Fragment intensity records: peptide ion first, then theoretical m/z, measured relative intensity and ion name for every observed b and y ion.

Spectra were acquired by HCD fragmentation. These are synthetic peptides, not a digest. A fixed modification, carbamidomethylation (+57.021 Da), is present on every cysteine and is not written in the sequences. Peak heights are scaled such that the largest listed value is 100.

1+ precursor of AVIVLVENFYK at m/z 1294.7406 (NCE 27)
284.197	21	b3
383.265	48	b4
496.349	63	b5
571.287	57	y4
595.418	62	b6
700.330	46	y5
724.460	39	b7
799.398	39	y6
838.503	31	b8
912.483	28	y7
985.572	100	b9
1011.551	15	y8
1124.635	15	y9
1148.635	12	b10

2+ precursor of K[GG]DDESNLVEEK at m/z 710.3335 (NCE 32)
147.113	34	y1
276.155	56	y2
358.172	30	b2
405.198	75	y3
473.199	14	b3
504.266	56	y4
602.242	13	b4
617.350	18	y5
689.274	10	b5
731.393	15	y6
803.317	19	b6
818.425	44	y7
916.401	36	b7
947.468	34	y8
1015.469	20	b8
1062.495	100	y9
1144.512	10	b9
1177.522	77	y10
1273.554	5	b10

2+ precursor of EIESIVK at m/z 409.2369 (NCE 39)
147.113	100	y1
243.134	8	b2
246.181	97	y2
359.265	10	y3
446.297	30	y4
575.340	24	y5

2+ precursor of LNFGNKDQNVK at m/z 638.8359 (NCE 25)
147.113	27	y1
228.134	47	b2
246.181	11	y2
360.224	7	y3
375.203	8	b3
432.224	3	b4
451.738	5	y8++
488.283	27	y4
516.249	11	b9++
525.272	100	y9++
546.267	4	b5
565.783	8	b10++
582.294	59	y10++
603.310	19	y5
674.362	5	b6
731.405	8	y6
789.389	24	b7
845.448	10	y7
902.469	37	y8
917.448	5	b8
1031.490	12	b9
1049.537	34	y9
1130.559	18	b10
1163.580	2	y10

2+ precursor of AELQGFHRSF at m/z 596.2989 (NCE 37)
166.086	17	y1
201.087	64	b2
253.118	3	y2
314.171	8	b3
347.177	2	y5++
375.688	4	y6++
392.193	4	b7++
409.219	20	y3
439.717	2	y7++
496.259	5	y8++
499.251	2	b5
546.278	30	y4
693.347	17	y5
750.368	100	y6
878.427	45	y7
991.511	26	y8
1120.553	1	y9

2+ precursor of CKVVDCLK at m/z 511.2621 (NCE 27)
147.113	14	y1
260.197	4	y2
289.133	33	b2
381.667	2	b6++
388.201	28	b3
420.228	26	y3
431.247	11	y7++
487.270	7	b4
535.254	19	y4
602.297	15	b5
634.323	54	y5
733.391	100	y6
762.327	7	b6
861.486	4	y7
875.411	9	b7

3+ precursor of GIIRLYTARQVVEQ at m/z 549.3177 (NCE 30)
147.076	37	y1
171.113	1	b2
276.119	4	y2
522.819	4	b9++
586.849	12	b10++
636.383	36	b11++
685.917	74	b12++
738.420	3	y12++
750.438	100	b13++